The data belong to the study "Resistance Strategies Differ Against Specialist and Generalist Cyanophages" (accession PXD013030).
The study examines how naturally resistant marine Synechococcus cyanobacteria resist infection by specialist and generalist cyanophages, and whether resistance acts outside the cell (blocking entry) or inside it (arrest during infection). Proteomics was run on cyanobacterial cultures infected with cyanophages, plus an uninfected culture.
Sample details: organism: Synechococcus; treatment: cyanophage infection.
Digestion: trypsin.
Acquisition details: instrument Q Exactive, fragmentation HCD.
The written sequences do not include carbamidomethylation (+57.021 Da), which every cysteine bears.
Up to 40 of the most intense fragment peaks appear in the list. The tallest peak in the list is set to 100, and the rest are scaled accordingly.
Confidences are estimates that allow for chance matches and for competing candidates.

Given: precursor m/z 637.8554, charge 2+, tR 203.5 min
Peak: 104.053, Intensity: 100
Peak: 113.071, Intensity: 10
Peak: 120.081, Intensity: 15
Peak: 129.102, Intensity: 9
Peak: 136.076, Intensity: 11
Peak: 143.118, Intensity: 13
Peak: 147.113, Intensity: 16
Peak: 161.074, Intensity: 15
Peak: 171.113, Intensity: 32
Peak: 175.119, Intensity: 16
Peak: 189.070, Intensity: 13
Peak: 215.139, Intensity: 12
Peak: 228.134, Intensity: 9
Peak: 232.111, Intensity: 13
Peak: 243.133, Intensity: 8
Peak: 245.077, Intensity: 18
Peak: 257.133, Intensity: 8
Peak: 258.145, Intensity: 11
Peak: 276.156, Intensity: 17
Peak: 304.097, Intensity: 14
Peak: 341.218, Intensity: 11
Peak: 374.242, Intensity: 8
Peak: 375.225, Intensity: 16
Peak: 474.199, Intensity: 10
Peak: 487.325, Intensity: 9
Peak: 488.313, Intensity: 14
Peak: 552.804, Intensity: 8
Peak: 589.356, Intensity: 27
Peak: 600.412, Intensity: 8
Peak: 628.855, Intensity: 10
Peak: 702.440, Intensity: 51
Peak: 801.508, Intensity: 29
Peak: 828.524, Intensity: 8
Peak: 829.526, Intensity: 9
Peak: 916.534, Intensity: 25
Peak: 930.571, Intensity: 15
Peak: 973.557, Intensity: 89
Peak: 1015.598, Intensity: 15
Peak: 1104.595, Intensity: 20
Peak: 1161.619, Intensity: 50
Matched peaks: 104.053 (Imm-M); 973.557 (y9); 702.440 (y6); 1161.619 (y11); 171.113 (b2); 801.508 (y7); 589.356 (y5); 916.534 (y8); 1104.595 (y10); 276.156 (y2); 147.113 (y1); 375.225 (y3); 161.074 (int GM-CO); 304.097 (int MGD); 488.313 (y4); 143.118 (a2); 189.070 (int GM); 215.139 (int LT); 258.145 (y2-H2O); 628.855 (p-H2O²⁺); 474.199 (b5); 129.102 (y1-H2O); 552.804 (y10²⁺)
Match: LGMGDVLTLVEK
Match probability: 0.99
Modified residues: none | Mass error: +0.8 ppm | Cleavages seen: 11 of 11 | Cleavage: one end was not made by the enzyme | Order not fixed by the main ion series: none